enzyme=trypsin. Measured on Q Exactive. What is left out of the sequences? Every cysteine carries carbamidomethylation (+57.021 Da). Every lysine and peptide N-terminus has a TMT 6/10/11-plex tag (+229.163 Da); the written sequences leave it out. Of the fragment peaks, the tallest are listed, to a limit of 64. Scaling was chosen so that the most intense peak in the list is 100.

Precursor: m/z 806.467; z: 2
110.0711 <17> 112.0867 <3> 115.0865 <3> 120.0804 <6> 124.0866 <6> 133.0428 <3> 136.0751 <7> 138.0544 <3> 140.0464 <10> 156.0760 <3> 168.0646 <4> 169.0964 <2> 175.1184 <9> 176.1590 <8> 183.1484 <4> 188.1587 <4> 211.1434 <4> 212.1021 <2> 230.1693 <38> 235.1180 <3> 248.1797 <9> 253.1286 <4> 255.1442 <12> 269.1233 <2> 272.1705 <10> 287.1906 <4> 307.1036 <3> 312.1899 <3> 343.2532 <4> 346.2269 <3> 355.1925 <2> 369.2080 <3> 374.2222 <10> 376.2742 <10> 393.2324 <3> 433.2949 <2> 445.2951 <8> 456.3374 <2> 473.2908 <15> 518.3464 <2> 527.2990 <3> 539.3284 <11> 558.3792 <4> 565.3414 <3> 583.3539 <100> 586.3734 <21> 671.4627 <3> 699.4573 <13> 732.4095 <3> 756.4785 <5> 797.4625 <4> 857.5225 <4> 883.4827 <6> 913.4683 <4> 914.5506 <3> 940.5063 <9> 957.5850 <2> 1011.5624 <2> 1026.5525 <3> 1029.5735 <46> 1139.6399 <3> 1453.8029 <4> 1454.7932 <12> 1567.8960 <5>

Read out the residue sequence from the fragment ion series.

The precursor is at m/z 806.467, its charge is 2+, and its neutral mass is 1610.919 Da.

Reading the y ions from the C-terminus, with water plus a proton (19.018) as the start:
y1 175.1184: +156.1006 = R
y2 272.1705: +97.0521 = P
y? 583.3539: +311.1834 = an unresolved gap
y? 913.4683: +330.1144 = an unresolved gap
y? 1026.5525: +113.0842 = L/I
y? 1139.6399: +113.0874 = L/I
How far from the last y ion to MH+? 472.29 = a gap consistent with R + S, after taking off the terminal +229.16

Starting from a proton (1.007), the b series reads from the N-terminus:
b1 287.1906: +286.1833 = G with the terminal +229.16
b2 374.2222: +87.0316 = S
b3 473.2908: +99.0686 = V
b4 586.3734: +113.0826 = L/I
b5 699.4573: +113.0839 = L/I
b6 756.4785: +57.0212 = G
b7 857.5225: +101.0440 = T
b8 914.5506: +57.0281 = G
b9 1029.5735: +115.0229 = D

So far the sequence reads GSVLLGTGD(311.1834 Da)PR, with masses in place of the unread parts. L stands for leucine or isoleucine, which have the same mass.

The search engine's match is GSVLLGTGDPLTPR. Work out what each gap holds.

PLT accounts for the 311.1834 gap (calc. 311.185).
The whole peptide comes to 1610.919 Da, against 1610.919 measured.

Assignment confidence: very high
Peaks accounted for:
583.3539,y(5)
1029.5735,b(9)
230.1693,whole tag
586.3734,b(4)
473.2908,b(3)
699.4573,b(5)
255.1442,y(2)-NH3
272.1705,y(2)
374.2222,b(2)
175.1184,y(1)
445.2951,a(3)
756.4785,b(6)
287.1906,b(1)
913.4683,y(9)
797.4625,precursor-H2O++
211.1434,int. PL
558.3792,a(4)
857.5225,b(7)
183.1484,int. PL-CO
1026.5525,y(10)
565.3414,y(5)-H2O
914.5506,b(8)
1139.6399,y(11)
312.1899,int. PLT
112.0867,Imm-R-NH3
671.4627,a(5)
346.2269,a(2)
1011.5624,b(9)-H2O